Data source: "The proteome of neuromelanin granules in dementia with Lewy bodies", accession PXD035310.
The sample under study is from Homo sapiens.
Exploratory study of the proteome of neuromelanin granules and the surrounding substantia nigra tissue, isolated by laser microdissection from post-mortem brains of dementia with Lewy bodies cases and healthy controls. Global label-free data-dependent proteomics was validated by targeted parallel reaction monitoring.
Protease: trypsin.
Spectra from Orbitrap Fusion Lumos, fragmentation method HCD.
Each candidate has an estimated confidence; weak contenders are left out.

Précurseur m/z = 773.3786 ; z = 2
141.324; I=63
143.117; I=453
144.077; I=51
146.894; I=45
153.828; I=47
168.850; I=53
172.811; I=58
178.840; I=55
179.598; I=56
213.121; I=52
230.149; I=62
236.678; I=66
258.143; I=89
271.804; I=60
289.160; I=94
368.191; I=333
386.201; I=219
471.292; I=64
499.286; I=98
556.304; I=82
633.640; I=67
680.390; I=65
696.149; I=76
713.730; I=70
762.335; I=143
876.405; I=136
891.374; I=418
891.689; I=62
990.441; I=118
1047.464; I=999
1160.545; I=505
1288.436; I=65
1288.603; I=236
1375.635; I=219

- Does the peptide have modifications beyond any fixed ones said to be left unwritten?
  Yes; carbamidomethylation on the N-terminus.

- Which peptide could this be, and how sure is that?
  (cam)-LSQIGVENTEENR (very likely)

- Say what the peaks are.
  143.117 is a1; 230.149 is a2; 258.143 is b2; 289.160 is y2; 368.191 is b3-H2O; 386.201 is b3; 471.292 is a4; 499.286 is b4; 556.304 is b5; 762.335 is y6; 891.374 is y7; 990.441 is y8; 1047.464 is y9; 1160.545 is y10; 1288.603 is y11; 1375.635 is y12

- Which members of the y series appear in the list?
  y2, y6, y7, y8, y9, y10, y11 and y12.

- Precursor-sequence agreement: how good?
  Expected m/z 773.3788; deviation -0.3 ppm.